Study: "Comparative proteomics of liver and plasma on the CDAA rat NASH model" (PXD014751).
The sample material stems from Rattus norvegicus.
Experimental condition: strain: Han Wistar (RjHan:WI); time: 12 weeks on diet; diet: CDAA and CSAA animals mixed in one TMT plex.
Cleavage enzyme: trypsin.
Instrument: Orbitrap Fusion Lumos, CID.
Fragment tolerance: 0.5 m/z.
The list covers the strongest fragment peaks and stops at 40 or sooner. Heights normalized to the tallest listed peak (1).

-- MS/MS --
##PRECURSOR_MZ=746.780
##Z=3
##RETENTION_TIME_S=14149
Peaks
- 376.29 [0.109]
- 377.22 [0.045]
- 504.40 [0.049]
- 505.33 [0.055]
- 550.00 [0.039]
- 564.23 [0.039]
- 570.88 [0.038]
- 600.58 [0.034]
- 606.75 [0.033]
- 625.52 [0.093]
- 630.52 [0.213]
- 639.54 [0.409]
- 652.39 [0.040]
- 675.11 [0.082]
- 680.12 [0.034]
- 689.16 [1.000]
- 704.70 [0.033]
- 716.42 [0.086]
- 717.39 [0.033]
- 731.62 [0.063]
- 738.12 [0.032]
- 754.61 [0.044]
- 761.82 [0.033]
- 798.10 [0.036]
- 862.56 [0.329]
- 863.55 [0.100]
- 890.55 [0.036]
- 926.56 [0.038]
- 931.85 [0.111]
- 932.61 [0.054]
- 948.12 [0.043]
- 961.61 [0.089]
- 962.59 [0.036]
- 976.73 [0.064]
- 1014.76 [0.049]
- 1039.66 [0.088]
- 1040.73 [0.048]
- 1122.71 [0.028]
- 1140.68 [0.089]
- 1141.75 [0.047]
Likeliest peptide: (tmt)-FPLEPLITHVLPFEK(tmt)
Chance of being right: 99%
Also possible: none close
PTMs: a TMT 6/10/11-plex tag on the N-terminus and a TMT 6/10/11-plex tag on K15 | Chemical formula: C104[13C]8H174N20[15N]2O25 | Intensity explained: 78% | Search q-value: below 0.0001 | Neutral mass: 2237.318 Da | Order not fixed by the main ion series: F1-E4, P5-L6, L11-P12
Assignments:
- y1, 376.29
- y2, 505.33
- y3, 652.39
- y5, 862.56
- y6, 961.61
- y7++, 550.00
- y8++, 600.58
- b4, 716.42
- b6, 926.56
- b7, 1039.66
- b8, 1140.68
- b8++, 570.88
- b9++, 639.54
- b10++, 689.16
- b8-H2O, 1122.71
- b9-H2O++, 630.52
- y14++ or b14++, 931.85
- b4 iso1, 717.39
- y5 iso1, 863.55
- y6 iso1, 962.59
- b7 iso1, 1040.73
- b8 iso1, 1141.75